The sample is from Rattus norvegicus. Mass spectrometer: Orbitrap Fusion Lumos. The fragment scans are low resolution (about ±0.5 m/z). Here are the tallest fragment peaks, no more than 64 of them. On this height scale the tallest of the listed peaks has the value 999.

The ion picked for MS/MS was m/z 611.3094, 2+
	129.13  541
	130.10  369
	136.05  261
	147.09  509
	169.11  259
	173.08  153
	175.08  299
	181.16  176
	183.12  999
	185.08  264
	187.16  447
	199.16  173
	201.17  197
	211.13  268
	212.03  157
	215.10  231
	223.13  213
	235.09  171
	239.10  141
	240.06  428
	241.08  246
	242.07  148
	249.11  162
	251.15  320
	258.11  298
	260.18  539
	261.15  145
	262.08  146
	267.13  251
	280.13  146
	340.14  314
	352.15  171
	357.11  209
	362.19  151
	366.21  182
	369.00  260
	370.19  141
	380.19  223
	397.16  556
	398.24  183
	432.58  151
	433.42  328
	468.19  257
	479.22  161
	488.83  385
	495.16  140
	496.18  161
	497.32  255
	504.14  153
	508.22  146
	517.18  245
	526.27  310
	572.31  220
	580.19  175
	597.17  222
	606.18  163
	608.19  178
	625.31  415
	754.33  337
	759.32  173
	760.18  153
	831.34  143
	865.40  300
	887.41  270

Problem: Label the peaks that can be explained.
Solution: y(1) +K 147.09, y(2) +L 260.18, y(3) +H 397.16, y(4) +E 526.27, y(5) +V 625.31, y(6) +E 754.33, b(2) +[Gln->pyro-Glu]-QV 211.13, b(3) +E 340.14, b(4) +Q 468.19, b(5) +E 597.17, y(1)-H2O 129.13, y(3)-NH3 380.19, y(4)-H2O 508.22, b(5)-NH3 580.19, a(2) 183.12, y(3) M+1 398.24

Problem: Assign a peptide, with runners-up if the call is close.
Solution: {"[Gln->pyro-Glu]-QVEQEVEHLK": 0.99}

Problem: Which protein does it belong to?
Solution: Optineurin (Optn, Q8R5M4), residues 146 to 155.